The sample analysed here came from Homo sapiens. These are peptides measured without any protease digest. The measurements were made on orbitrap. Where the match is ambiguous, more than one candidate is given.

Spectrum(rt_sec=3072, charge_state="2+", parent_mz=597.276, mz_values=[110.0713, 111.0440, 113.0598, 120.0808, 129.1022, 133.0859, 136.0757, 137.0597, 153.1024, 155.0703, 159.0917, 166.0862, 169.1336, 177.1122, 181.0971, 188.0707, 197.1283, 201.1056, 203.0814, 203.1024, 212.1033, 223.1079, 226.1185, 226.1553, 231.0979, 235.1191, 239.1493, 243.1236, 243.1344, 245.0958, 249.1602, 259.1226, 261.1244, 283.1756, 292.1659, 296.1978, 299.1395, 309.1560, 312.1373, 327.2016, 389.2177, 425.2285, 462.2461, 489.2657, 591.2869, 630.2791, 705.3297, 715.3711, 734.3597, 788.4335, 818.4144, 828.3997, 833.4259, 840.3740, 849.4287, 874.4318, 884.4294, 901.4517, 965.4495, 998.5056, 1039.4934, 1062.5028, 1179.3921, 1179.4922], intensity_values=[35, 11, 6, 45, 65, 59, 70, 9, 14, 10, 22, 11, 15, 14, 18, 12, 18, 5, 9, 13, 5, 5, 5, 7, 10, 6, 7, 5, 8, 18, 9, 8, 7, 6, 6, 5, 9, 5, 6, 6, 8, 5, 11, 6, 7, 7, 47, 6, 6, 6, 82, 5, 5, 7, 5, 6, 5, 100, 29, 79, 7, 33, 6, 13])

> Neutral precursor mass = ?
From (m/z − 1.00728) × 2 we get 1192.537 Da.

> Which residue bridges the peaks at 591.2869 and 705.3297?
The observed gap, 114.0428, agrees with the residue mass of asparagine (N), 114.0429.

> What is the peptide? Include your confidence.
- MPM(ox)LNERTW (98%)

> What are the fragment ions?
immonium W = 159.0917 | a2 = 201.1056 | b3-CH4SO = 312.1373 | y3 = 462.2461 | y4 = 591.2869 | y5 = 705.3297 | y6 = 818.4144 | y7-CH4SO = 901.4517 | y7 = 965.4495 | y8-CH4SO = 998.5056 | y8 = 1062.5028

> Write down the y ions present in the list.
y3, y4, y5, y6, y7 and y8.

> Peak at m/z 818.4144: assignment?
m/z: 818.4144 | Ion: y6 | Description: the last 6 residues (LNERTW), charge 1+